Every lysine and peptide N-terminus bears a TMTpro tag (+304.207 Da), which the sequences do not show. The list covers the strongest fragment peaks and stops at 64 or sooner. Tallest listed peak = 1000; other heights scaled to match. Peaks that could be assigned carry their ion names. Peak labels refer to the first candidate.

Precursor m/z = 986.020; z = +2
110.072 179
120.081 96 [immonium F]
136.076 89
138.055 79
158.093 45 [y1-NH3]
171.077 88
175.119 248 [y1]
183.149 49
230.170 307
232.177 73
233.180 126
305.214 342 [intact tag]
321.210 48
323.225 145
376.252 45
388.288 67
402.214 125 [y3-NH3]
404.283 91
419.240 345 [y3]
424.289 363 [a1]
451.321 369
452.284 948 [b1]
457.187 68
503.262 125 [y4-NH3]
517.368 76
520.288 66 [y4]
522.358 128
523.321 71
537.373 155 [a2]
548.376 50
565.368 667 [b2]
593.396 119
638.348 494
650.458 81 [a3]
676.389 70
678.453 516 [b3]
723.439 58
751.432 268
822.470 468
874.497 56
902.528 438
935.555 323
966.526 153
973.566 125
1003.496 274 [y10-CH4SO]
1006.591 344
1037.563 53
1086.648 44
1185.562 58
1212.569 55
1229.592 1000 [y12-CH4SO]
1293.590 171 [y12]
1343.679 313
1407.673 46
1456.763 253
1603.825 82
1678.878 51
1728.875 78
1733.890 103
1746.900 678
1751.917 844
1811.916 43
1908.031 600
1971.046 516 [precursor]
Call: FILPEGASQGM[+15.9949]TPFR (probable, 90%)
Monoisotopic mass: 1970.0256 Da; Cleavages seen: 6 of 14; Species: Homo sapiens; Precursor neutral mass: 1970.025 Da

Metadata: The sample was obtained from Homo sapiens. The digesting enzyme was trypsin. Spectra were acquired on Q Exactive HF-X. Peaks come from MaxQuant's processed lists, in which most multiply charged fragments are given as 1+.